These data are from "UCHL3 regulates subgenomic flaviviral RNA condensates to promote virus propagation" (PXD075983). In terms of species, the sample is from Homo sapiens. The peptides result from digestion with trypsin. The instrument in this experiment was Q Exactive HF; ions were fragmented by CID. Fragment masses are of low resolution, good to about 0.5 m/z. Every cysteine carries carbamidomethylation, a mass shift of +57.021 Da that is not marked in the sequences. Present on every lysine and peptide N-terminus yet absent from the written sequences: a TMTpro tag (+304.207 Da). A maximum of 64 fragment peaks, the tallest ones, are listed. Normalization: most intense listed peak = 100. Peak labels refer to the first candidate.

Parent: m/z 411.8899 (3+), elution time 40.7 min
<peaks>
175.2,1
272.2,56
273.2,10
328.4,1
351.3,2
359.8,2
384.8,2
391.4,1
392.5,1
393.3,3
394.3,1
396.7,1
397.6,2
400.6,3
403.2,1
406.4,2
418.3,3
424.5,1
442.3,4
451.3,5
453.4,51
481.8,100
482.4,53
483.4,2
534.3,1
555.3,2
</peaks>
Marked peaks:
y2 272.2
b3^2+ 359.8
b1 442.3
b5^2+ 481.8
Rank 1: HLYEDPR
Assignment confidence: probable, 95%
Mods: only the fixed ones; Chemical formula: C49[13C]7H85N13[15N]2O16; Calculated monoisotopic mass: 1232.6474 Da; Share of listed intensity explained: 52%; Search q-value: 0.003; Source protein: Endoribonuclease Dicer (DICER1, Q9UPY3); Location: 1719-1725; Taxon: Homo sapiens